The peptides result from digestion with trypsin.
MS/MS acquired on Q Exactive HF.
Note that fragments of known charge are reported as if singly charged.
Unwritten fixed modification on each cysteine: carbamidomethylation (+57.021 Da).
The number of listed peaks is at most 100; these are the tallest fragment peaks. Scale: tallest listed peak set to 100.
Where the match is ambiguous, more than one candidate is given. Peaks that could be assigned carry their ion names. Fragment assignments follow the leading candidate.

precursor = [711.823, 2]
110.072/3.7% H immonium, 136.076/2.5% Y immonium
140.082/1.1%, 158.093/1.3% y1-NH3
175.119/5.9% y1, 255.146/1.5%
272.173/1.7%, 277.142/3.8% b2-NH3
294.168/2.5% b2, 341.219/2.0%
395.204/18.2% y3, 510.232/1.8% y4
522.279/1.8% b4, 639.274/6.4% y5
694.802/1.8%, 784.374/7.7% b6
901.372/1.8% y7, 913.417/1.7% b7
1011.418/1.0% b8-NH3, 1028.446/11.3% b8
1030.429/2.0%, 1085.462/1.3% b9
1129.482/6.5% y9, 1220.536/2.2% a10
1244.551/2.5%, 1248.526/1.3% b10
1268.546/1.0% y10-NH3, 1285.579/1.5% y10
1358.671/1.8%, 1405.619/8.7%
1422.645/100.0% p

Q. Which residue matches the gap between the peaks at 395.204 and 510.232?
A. Gap of 115.028 observed, consistent with residue mass 115.027 for aspartate (D).

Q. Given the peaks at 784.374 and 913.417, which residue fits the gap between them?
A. Subtraction gives 129.043, which matches the residue mass of glutamate (E) (129.043).

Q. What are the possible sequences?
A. HRVEFDEDGYR
Assignment confidence: very strong
Other contenders: none found

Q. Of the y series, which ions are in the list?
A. y1, y3, y4, y5, y7, y9 and y10.

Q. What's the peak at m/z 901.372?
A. The annotation at m/z 901.372 is y7, which stands for the last 7 residues (FDEDGYR), charge 1+.